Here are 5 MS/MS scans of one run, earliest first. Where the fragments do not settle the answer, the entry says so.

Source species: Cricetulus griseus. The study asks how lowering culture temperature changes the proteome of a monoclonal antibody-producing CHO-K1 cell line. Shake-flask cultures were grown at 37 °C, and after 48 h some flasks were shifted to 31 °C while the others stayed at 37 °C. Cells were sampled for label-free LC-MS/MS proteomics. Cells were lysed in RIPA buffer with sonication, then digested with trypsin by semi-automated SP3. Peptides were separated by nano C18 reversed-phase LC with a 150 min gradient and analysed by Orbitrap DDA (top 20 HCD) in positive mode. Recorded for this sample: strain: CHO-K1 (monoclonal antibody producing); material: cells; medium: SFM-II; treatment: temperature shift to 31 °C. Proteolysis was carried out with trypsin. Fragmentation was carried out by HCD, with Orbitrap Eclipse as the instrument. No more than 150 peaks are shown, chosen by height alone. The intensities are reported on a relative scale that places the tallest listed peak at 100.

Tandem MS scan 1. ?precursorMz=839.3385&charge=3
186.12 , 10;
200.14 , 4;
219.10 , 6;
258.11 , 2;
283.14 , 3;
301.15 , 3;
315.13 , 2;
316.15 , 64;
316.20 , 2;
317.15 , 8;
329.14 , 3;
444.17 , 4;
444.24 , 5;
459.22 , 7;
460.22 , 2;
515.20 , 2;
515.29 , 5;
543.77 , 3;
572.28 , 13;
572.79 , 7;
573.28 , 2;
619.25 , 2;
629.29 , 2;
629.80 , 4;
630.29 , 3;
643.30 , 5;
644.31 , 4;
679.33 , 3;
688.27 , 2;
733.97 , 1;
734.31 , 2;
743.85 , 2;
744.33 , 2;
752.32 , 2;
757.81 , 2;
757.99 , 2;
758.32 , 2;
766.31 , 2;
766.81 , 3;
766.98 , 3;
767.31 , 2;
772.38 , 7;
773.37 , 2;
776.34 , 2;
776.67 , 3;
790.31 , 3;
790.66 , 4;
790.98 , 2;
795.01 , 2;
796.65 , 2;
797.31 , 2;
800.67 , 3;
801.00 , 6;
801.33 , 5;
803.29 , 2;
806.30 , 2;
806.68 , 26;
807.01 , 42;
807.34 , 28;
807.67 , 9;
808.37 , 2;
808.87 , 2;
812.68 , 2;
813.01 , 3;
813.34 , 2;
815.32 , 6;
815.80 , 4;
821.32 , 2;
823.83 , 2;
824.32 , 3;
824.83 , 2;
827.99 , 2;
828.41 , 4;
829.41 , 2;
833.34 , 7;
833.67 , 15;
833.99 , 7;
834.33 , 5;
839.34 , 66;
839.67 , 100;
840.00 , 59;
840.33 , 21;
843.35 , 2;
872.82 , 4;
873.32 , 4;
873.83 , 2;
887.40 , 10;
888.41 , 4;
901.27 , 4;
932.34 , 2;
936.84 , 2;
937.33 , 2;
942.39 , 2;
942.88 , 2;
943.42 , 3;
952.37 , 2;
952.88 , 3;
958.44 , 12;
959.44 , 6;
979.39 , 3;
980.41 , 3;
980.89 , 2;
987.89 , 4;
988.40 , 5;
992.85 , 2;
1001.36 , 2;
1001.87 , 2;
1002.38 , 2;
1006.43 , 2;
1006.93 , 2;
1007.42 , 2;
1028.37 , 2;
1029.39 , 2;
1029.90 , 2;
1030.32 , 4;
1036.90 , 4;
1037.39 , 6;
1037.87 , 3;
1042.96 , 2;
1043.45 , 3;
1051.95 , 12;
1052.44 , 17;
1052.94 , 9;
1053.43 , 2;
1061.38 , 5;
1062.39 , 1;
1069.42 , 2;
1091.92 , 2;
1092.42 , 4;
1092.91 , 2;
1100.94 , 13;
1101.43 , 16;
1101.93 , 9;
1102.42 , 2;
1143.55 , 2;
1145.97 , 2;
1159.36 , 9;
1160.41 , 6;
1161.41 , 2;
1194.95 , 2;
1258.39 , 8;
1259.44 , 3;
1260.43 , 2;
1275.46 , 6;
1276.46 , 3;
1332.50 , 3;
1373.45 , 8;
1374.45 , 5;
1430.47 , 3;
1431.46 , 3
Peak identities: y(2) = 219.10, y(3) = 316.15, y(4) = 444.24, y(5) = 515.29, y(8) = 772.38, y(9) = 887.40, y(10) = 958.44, y(11)^2 = 543.77, y(12) = 1143.55, y(12)^2 = 572.28, y(13)^2 = 629.80, y(14)^2 = 679.33, y(15)^2 = 743.85, y(16)^2 = 808.37, y(19)^2 = 1029.39, y(23)^3 = 796.65, b(2) = 186.12, b(5) = 459.22, b(6) = 619.25, b(8) = 901.27, b(9) = 1030.32, b(10) = 1159.36, b(12) = 1373.45, b(13) = 1430.47, b(15)^2 = 815.32, b(16)^2 = 872.82, b(18)^2 = 936.84, b(19)^2 = 1001.36, b(20)^2 = 1036.90, b(21)^2 = 1100.94, y(19)-H3PO4^2 = 980.41, b(7)-H3PO4 = 688.27, b(8)-H3PO4 = 803.29, b(9)-H3PO4 = 932.34, b(10)-H3PO4 = 1061.38, b(12)-H3PO4 = 1275.46, b(13)-H3PO4 = 1332.50, b(15)-H3PO4^2 = 766.31, b(15)-H2O^2 = 806.30, b(16)-H3PO4^2 = 823.83, b(19)-H3PO4^2 = 952.37, b(19)-NH3^2 = 992.85, b(20)-H3PO4^2 = 987.89, b(20)-NH3^2 = 1028.37, b(21)-H3PO4^2 = 1051.95, b(21)-H2O^2 = 1091.92, parent-H3PO4^3 = 806.68, parent-H2O^3 = 833.34, parent-NH3^3 = 833.67, parent^3 = 839.34, internal KA = 200.14, internal GAE = 258.11, internal DGK = 301.15, internal ADGA = 315.13, internal GAEA = 329.14, y(3) 13C = 317.15, b(5) 13C = 460.22, y(12)^2 13C = 572.79, b(15)-H3PO4^2 13C = 766.81, b(15)-H3PO4^2 13C2 = 767.31, parent-H3PO4^3 13C = 807.01, parent-H3PO4^3 13C2 = 807.34, y(16)^2 13C = 808.87, parent^3 13C = 839.67, parent^3 13C2 = 840.00, b(16)^2 13C = 873.32, b(16)^2 13C2 = 873.83, y(9) 13C = 888.41, b(19)-H3PO4^2 13C = 952.88, y(10) 13C = 959.44, b(20)-H3PO4^2 13C = 988.40, y(19)^2 13C = 1029.90, b(20)^2 13C = 1037.39, b(21)-H2O^2 13C = 1092.42, b(12)-H3PO4 13C = 1276.46, b(12) 13C = 1374.45, b(13) 13C = 1431.46
Best match: KGTGDC(+57.02)S(+79.97)DEEVDGKADGAEAKPAE (very high)
Modified residues: carbamidomethylation on C6 and phosphorylation on S7
Share of listed intensity explained: 73%
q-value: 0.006
Precursor neutral mass: 2514.994 Da

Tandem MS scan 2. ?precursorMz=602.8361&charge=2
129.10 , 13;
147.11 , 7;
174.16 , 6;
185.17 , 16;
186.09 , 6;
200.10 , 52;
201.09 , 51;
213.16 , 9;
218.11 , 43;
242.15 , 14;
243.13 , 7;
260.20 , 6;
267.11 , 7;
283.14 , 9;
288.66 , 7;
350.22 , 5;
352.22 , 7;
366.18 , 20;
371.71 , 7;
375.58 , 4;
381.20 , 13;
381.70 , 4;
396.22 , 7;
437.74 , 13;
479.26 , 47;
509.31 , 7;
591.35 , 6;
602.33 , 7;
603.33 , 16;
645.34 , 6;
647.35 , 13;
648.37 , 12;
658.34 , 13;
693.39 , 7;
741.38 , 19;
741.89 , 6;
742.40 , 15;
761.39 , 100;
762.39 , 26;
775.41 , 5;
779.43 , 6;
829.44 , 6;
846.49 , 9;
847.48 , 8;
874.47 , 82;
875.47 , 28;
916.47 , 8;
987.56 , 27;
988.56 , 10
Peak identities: y(2) = 218.11, b(2) = 267.11, b(3) = 366.18, b(4) = 479.26, b(5)^2 = 288.66, b(6) = 647.35, b(7) = 761.39, b(7)^2 = 381.20, b(8) = 874.47, b(8)^2 = 437.74, b(9) = 987.56, y(2)-H2O = 200.10, y(2)-NH3 = 201.09, a(8) = 846.49, internal VL-CO = 185.17, internal AN = 186.09, internal VL = 213.16, internal IQ = 242.15, internal PAN = 283.14, internal LPAN = 396.22, internal PANLI = 509.31, b(7)^2 13C = 381.70, b(8) 13C = 875.47, b(9) 13C = 988.56
Best match: HEVLPANLIQA (very high)
Modified residues: none
Share of listed intensity explained: 72%
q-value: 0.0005
Precursor neutral mass: 1203.658 Da

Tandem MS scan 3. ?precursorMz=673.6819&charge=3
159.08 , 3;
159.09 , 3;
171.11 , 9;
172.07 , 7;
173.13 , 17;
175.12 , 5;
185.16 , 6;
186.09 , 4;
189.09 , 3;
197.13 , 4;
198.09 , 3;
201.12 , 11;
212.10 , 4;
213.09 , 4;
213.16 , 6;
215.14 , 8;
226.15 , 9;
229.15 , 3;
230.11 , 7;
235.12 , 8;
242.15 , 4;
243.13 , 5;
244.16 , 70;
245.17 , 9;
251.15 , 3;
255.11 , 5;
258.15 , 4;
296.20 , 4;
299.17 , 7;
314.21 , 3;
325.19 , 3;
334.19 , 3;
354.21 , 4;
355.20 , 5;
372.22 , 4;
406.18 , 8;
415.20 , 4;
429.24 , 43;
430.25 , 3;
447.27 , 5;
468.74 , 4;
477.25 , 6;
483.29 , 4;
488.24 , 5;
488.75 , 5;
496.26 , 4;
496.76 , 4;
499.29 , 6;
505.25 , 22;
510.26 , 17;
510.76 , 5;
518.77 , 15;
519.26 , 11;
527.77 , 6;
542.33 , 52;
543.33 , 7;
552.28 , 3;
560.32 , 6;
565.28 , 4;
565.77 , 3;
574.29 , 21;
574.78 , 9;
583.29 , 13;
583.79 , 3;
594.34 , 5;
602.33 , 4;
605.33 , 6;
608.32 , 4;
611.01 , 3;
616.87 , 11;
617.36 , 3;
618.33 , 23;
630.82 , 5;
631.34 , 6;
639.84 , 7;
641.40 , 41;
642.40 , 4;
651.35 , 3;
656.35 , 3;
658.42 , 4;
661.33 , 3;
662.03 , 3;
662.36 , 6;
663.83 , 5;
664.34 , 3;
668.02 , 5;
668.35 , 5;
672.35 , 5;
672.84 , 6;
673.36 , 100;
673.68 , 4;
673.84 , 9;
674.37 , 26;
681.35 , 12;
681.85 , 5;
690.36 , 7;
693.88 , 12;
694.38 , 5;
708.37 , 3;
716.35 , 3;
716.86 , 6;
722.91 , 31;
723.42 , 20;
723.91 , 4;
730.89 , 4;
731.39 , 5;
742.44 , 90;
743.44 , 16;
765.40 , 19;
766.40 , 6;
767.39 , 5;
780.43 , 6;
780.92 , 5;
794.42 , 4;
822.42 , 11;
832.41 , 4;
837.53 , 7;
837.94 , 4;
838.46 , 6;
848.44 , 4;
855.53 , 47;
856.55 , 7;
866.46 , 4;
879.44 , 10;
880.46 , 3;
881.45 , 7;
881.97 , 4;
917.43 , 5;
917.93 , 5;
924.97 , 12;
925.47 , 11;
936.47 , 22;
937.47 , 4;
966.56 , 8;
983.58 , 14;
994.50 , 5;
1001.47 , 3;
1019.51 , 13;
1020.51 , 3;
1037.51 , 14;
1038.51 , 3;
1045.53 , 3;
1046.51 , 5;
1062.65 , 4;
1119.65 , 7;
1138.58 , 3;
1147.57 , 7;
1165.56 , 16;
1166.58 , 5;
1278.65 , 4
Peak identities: y(1) = 175.12, y(6) = 658.42, y(9)^2 = 483.29, y(10) = 1062.65, y(11) = 1119.65, y(11)^2 = 560.32, y(12)^2 = 616.87, y(14)^2 = 722.91, y(15)^2 = 780.43, y(16)^2 = 837.94, y(17)^2 = 881.45, y(18)^2 = 924.97, b(2) = 171.11, b(3) = 258.15, y(5)-NH3 = 542.33, y(6)-NH3 = 641.40, parent-NH3^3 = 668.02, parent^3 = 673.68, y(5)-NH3 13C = 543.33, y(6)-NH3 13C = 642.40, y(14)^2 13C = 723.42, y(14)^2 13C2 = 723.91
Best match: GLSSDDPDLGPAHVVTVIAR (very high)
Modified residues: none
Share of listed intensity explained: 18%
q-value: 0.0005
Precursor neutral mass: 2018.024 Da

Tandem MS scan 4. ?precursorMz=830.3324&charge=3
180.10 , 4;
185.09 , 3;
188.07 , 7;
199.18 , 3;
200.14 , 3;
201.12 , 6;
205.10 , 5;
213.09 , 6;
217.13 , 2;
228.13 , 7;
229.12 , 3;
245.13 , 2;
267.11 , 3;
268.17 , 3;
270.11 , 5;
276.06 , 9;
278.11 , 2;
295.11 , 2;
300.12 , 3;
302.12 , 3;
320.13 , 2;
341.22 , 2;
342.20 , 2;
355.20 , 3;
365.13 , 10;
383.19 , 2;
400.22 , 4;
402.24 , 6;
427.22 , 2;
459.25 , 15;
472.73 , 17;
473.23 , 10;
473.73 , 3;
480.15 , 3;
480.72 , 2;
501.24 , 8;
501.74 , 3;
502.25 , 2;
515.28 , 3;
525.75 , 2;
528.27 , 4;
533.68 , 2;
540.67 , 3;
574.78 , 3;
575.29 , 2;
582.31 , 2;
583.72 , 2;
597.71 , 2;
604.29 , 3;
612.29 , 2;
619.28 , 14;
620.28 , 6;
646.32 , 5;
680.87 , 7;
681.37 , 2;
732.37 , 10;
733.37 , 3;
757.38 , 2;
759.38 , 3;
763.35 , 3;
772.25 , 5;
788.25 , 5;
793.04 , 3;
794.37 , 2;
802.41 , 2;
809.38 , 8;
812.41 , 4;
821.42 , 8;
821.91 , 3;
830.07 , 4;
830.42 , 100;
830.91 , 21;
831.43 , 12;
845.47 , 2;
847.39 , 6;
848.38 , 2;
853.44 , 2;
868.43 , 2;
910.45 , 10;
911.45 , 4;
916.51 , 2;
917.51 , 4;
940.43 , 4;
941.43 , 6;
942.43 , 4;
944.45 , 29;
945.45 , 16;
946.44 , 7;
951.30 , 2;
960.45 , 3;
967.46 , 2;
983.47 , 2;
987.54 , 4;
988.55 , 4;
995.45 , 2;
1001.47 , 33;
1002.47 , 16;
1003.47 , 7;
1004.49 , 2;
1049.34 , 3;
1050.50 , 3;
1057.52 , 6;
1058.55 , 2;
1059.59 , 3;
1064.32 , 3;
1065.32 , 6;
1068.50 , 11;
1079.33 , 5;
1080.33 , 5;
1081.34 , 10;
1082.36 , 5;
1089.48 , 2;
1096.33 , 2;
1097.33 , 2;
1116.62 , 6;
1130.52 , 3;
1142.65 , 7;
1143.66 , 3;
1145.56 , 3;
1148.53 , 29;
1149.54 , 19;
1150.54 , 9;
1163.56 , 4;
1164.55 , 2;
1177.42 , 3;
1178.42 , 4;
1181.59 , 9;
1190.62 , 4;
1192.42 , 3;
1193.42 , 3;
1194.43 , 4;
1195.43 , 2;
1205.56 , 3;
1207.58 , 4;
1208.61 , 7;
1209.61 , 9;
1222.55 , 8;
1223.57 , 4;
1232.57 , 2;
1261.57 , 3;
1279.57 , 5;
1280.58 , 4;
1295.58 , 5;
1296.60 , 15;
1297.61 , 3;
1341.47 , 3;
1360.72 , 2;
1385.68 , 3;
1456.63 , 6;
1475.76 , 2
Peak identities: none made
Best match: no reliable match
Precursor neutral mass: 2487.975 Da

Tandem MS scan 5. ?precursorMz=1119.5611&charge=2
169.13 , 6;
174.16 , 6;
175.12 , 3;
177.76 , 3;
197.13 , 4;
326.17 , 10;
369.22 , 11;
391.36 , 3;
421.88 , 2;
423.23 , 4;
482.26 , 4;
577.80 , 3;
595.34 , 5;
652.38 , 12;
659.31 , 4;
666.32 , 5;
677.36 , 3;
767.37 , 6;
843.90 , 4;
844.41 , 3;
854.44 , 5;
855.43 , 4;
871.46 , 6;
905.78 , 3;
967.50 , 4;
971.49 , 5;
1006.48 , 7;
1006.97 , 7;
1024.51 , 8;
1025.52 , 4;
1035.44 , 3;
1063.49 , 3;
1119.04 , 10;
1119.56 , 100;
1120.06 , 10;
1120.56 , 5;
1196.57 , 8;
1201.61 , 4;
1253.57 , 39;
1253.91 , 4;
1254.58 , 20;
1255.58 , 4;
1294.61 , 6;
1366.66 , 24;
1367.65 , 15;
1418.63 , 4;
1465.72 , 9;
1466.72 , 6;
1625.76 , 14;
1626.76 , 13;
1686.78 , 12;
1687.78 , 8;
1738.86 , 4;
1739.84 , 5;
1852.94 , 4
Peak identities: y(1) = 175.12, y(3) = 423.23, y(6) = 666.32, y(7) = 767.37, y(9) = 967.50, y(10) = 1024.51, y(12) = 1196.57, y(13) = 1253.57, y(14) = 1366.66, y(15) = 1465.72, y(16) = 1625.76, y(17) = 1738.86, b(8) = 871.46, y(10)-H2O = 1006.48, b(5)-NH3 = 482.26, b(6)-NH3 = 595.34, b(8)-NH3 = 854.44, y(10) 13C = 1025.52, y(13) 13C = 1254.58, y(13) 13C2 = 1255.58, y(15) 13C = 1466.72, y(16) 13C = 1626.76
Best match: LGITNLC(+57.02)VIGGDGSLTGADTFR via the M+1 peak (very high)
Modified residues: carbamidomethylation on C7
Share of listed intensity explained: 42%
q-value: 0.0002
Precursor neutral mass: 2237.108 Da (M+1 peak)